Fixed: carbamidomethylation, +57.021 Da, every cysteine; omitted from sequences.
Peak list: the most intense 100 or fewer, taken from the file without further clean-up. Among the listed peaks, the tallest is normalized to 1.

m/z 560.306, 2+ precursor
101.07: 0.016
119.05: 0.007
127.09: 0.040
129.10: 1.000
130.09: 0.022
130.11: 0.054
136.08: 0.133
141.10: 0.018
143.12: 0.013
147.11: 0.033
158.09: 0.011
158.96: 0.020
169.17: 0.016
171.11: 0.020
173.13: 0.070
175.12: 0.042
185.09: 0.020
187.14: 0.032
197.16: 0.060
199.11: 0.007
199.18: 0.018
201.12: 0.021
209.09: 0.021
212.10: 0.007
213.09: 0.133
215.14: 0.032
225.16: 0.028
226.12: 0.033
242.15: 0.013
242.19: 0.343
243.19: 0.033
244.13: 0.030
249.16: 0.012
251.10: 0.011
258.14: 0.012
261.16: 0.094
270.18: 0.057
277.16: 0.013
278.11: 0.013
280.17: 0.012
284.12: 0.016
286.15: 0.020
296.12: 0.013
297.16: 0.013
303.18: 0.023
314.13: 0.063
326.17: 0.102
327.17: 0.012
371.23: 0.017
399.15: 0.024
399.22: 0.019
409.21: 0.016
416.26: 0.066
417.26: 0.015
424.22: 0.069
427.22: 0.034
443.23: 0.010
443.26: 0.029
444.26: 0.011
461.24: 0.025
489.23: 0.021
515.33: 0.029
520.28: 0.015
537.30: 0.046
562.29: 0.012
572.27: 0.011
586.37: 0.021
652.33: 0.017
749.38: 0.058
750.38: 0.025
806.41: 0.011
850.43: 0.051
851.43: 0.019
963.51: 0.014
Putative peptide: KLEYYLYK
P(correct): 0.80
Competing matches: another sequence or form (0.20)
Precursor neutral mass: 1118.597 Da
Identified fragments: y(1)-H2O 129.10; b(2) 242.19; immonium Y 136.08; y(5) 749.38; y(1)-H2O M+1 130.11; y(1) 147.11; b(2) M+1 243.19; b(2)-NH3 225.16; y(5) M+1 750.38; y(1)-NH3 130.09; b(3) 371.23

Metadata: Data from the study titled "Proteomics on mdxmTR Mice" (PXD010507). Species sampled: Mus musculus. Recorded for this sample: strain: mdxmTR; material: skeletal muscle. Digestion was done with trypsin. The spectra were recorded on Q Exactive.